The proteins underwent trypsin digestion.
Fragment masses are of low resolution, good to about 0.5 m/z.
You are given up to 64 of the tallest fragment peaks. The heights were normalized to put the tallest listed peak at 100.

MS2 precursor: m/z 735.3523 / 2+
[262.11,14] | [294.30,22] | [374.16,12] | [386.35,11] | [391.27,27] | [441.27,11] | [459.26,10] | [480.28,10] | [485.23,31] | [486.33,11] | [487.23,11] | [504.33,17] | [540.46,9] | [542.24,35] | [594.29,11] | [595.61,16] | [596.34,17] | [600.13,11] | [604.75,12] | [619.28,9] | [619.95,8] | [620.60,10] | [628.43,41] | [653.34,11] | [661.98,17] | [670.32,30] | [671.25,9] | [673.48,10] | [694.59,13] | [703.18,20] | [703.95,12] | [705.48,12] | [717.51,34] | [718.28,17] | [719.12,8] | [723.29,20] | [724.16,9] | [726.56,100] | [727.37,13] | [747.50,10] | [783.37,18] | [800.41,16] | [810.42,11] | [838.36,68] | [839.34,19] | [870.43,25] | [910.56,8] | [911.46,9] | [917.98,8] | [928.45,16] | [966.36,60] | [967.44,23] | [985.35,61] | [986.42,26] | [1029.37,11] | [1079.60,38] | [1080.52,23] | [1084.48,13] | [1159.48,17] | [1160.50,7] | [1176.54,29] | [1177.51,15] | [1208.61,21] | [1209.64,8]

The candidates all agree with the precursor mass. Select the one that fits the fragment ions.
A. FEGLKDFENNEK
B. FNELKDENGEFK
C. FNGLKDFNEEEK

Candidate B: FNELKDENGEFK. b and y ions that find a matching peak: 5 for A, 17 for B and 5 for C.

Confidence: 99%
Explained peaks: p-H2O++ at 726.56, y7 at 838.36, y8 at 966.36, y9 at 1079.60, b10 at 1176.54, b3 at 391.27, y8 iso1 at 967.44, y9 iso1 at 1080.52, y2 at 294.30, y10 at 1208.61, y6 at 723.29, y7 iso1 at 839.34, b10-NH3 at 1159.48, y11++ at 661.98, b4 at 504.33, b10 iso1 at 1177.51, b2 at 262.11, b3-NH3 at 374.16, y5 at 594.29, b4-NH3 at 487.23, b9-H2O at 1029.37, b6 at 747.50, y4 at 480.28, y9++ at 540.46, y6 iso1 at 724.16, y10 iso1 at 1209.64, b10-NH3 iso1 at 1160.50